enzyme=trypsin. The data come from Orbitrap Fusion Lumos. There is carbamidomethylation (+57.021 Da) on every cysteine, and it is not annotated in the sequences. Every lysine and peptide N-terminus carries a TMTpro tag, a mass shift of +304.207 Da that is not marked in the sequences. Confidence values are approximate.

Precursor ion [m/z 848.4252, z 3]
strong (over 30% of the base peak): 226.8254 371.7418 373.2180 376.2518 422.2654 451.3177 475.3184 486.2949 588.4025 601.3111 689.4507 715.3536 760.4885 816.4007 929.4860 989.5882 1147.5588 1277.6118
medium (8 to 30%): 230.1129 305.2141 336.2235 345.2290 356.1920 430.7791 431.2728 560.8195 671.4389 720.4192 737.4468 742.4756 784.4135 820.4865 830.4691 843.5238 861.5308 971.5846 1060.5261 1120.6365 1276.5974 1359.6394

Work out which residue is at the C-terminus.
R, that is, arginine.

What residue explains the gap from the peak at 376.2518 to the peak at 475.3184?
Between the peaks lies a gap of 99.0666, matching valine (V), for which the residue mass is 99.0684.

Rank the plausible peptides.
AVITATQMM(+15.99)ESMITNPMPTR (confidence 98%)

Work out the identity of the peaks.
373.2180 -> y3 | 601.3111 -> y5 | 715.3536 -> y6 | 816.4007 -> y7 | 929.4860 -> y8 | 1060.5261 -> y9 | 1147.5588 -> y10 | 1276.5974 -> y11 | 376.2518 -> b1 | 475.3184 -> b2 | 588.4025 -> b3 | 689.4507 -> b4 | 760.4885 -> b5 | 861.5308 -> b6 | 989.5882 -> b7 | 1120.6365 -> b8 | 356.1920 -> y3-NH3 | 1359.6394 -> y12-CH4SO | 671.4389 -> b4-H2O | 742.4756 -> b5-H2O | 843.5238 -> b6-H2O | 971.5846 -> b7-H2O | 230.1129 -> internal TQ | 305.2141 -> tag ion | 1277.6118 -> y11 13C

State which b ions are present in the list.
b1, b2, b3, b4, b5, b6, b7 and b8.

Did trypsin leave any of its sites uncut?
None.

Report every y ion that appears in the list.
y3, y5, y6, y7, y8, y9, y10 and y11.